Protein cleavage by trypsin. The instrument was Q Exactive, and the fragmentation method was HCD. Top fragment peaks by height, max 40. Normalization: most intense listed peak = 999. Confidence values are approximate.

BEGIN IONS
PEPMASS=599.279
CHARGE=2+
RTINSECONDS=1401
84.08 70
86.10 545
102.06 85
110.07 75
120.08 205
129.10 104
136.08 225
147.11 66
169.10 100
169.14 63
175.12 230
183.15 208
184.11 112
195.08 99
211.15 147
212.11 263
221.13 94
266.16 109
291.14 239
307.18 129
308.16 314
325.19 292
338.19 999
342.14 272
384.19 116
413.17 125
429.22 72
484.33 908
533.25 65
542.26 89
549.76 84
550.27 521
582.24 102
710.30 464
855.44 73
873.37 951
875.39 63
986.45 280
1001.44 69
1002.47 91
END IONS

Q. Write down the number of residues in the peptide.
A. Number of residues: 9.

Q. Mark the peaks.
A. 175.12 is y1 +R, 338.19 is y2 +Y, 550.27 is y4 +PD, 710.30 is y5 +C(+57.02), 873.37 is y6 +Y, 986.45 is y7 +L, 542.26 is y8 2+ +P, 212.11 is b2 +NP, 325.19 is b3 +L, 533.25 is y8-H2O 2+, 195.08 is b2-NH3, 307.18 is b3-H2O, 308.16 is b3-NH3, 184.11 is a2, 183.15 is internal PL-CO, 211.15 is internal PL, 86.10 is imm(L/I), 136.08 is imm(Y)

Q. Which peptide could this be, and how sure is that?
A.
#1 NPLYC(+57.02)PDYR (confidence 99%)

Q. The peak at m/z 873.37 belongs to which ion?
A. The m/z 873.37 peak is y6, meaning the last 6 residues (YCPDYR), charge 1+.

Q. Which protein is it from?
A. Cytochrome b-c1 complex subunit 2, mitochondrial (UQCRC2, P22695), residues 188 to 196.

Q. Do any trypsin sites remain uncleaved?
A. No.